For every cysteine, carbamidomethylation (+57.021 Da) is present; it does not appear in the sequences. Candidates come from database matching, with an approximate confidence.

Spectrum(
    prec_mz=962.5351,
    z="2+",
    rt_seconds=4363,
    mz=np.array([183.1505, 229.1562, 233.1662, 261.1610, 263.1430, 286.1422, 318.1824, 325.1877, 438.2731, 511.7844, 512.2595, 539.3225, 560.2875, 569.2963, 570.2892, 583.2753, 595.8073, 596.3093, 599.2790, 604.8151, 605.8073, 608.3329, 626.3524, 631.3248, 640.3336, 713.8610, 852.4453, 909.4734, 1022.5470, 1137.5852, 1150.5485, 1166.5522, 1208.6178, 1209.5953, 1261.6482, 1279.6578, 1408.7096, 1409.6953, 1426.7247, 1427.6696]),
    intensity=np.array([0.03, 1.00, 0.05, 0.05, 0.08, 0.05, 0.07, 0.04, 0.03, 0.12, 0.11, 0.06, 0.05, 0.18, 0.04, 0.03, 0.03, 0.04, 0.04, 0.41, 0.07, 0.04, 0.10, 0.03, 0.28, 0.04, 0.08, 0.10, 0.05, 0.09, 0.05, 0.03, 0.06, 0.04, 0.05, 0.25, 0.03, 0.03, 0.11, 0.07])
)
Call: LPVQTSPEGLDAAFIGVPL (confidence 0.98)
PTMs: none
Molecular formula: C89H142N20O27
Cleavages seen: 11 of 18
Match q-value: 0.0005
Protein's organism: Homo sapiens
Measured neutral mass: 1923.056 Da
Termini: one end was not made by the enzyme
Residues the ladder does not order: L1-Q4, P7-E8, I15-V17, P18-L19
Labelled peaks: 183.1505 (a2) | 229.1562 (y2) | 233.1662 (int FI-CO) | 261.1610 (int FI) | 286.1422 (int TSP) | 318.1824 (int FIG) | 325.1877 (int PVQ) | 438.2731 (b4) | 539.3225 (b5) | 583.2753 (int PEGLDA) | 626.3524 (b6) | 852.4453 (b8) | 909.4734 (b9) | 1022.5470 (b10) | 1137.5852 (b11) | 1208.6178 (b12) | 1261.6482 (b13-H2O) | 1279.6578 (b13) | 1408.7096 (b14-H2O) | 1409.6953 (b14-NH3) | 1426.7247 (b14)

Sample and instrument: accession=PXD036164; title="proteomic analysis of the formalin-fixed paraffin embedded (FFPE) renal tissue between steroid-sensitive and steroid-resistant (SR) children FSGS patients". Biological source: Homo sapiens. The sample: material: kidney biopsy, formalin-fixed paraffin-embedded; clinical group: focal segmental glomerulosclerosis (children). Enzyme used for proteolysis: trypsin. Spectra from Q Exactive HF, fragmentation method HCD.